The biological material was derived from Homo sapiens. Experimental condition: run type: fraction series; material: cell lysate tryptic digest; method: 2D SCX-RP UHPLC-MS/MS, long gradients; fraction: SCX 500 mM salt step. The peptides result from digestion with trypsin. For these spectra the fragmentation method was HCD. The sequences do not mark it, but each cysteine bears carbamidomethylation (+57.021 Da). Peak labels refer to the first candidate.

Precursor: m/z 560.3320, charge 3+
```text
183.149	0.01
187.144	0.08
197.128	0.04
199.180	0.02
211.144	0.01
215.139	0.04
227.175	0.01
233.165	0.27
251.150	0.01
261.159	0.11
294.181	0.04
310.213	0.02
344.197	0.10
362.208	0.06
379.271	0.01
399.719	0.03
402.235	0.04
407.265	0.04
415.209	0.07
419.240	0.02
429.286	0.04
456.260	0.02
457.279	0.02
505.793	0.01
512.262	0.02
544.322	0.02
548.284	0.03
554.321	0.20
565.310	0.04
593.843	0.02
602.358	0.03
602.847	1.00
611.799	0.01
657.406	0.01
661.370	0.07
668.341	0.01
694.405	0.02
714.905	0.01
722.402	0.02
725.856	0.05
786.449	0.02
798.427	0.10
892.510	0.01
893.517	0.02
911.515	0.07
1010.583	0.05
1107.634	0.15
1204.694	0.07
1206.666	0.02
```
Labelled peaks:
mz,ion
419.240,y3 +LMR
548.284,y4 +Q[+0.9840]
661.370,y5 +L
798.427,y6 +H
399.719,y6^2
911.515,y7 +L
456.260,y7^2
1010.583,y8 +V
505.793,y8^2
1107.634,y9 +P
554.321,y9^2
1204.694,y10 +P
602.847,y10^2
261.159,b2 +FL
362.208,b3 +T
344.197,b3-H2O
457.279,b4-H2O
233.165,a2
183.149,internal LP-CO
187.144,internal LT-CO
197.128,internal PV
211.144,internal LP
215.139,internal LT
251.150,internal LH
294.181,internal PPV
310.213,internal PVL
407.265,internal LPPV
544.322,internal PPVLH
657.406,internal PPVLHL
Assignment: FLTLPPVLHLQ[+0.9840]LMR
Confidence: 99%
Other contenders: none close
PTMs: deamidation on Q11
Intensity explained: 85%
Precursor neutral mass: 1677.974 Da
Stretches of unproven order: F1-L2, L12-R14